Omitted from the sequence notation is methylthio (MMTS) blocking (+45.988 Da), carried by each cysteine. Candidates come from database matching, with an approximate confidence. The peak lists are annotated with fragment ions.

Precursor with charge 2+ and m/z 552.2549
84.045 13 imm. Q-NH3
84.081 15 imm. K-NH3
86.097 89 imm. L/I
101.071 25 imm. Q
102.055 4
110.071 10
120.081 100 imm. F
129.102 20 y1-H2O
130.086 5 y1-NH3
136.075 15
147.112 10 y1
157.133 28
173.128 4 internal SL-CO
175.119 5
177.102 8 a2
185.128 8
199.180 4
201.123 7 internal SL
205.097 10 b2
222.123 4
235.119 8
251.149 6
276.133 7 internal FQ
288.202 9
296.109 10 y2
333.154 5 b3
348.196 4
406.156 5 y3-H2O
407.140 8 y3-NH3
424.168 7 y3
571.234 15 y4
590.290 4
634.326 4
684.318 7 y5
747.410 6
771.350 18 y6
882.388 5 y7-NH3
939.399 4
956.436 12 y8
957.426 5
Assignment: FGQSLFQCK (0.99)
Mods: only the fixed ones
Chemical formula: C49H74N12O13S2
Calculated monoisotopic mass: 1102.4940 Da
Explained intensity: 76%
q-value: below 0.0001
From protein: Nucleolar GTP-binding protein 1 (NOG1, Q02892)
Taxon: Saccharomyces cerevisiae
Precursor neutral mass: 1102.495 Da
Order taken from the database: none

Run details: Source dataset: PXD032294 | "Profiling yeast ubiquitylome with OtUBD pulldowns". Source species: Saccharomyces cerevisiae. Sample details: material: whole cell lysate, affinity pulldown eluate; medium: YPD; time: mid-exponential phase. Proteins were cut into peptides with trypsin. Spectra were acquired on Q Exactive.